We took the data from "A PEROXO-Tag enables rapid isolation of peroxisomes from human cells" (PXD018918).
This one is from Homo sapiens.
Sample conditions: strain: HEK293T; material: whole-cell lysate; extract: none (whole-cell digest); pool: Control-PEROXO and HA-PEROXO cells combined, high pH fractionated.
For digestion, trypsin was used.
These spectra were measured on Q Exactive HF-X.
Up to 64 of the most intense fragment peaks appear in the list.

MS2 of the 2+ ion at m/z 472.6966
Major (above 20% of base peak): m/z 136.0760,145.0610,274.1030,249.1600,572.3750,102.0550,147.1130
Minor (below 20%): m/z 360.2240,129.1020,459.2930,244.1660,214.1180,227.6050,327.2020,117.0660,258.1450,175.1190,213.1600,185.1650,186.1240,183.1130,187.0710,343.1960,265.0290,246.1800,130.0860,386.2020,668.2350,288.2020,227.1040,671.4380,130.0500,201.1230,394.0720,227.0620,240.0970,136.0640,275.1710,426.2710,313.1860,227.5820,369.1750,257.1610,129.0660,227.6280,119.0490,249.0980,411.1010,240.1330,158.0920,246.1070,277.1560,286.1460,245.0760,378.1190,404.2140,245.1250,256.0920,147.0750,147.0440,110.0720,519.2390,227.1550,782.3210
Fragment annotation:
ion	m/z
Y immonium	136.0760
a2	249.1600
E immonium	102.0550
y1	147.1130
y1-H2O	129.1020
y2-NH3	258.1450
y1-NH3	130.0860
y3-H2O	386.2020
y5	668.2350
internal-C[+45.9877]DE	394.0720
y2	275.1710
y2-H2O	257.1610
b2	277.1560
y3	404.2140
y4	519.2390
What it could be:
* YLC[+45.9877]DEQK	98%
Elemental formula: C39H61N9O14S2; Error: +0.7 ppm; Share of listed intensity explained: 38%; Backbone bonds with an ion: 5 of 6; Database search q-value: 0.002; Protein: Eukaryotic translation initiation factor 4 gamma 1 (EIF4G1, Q04637); Protein positions: 1514-1520; Protein's organism: Homo sapiens; Stretches of unproven order: Y1-L2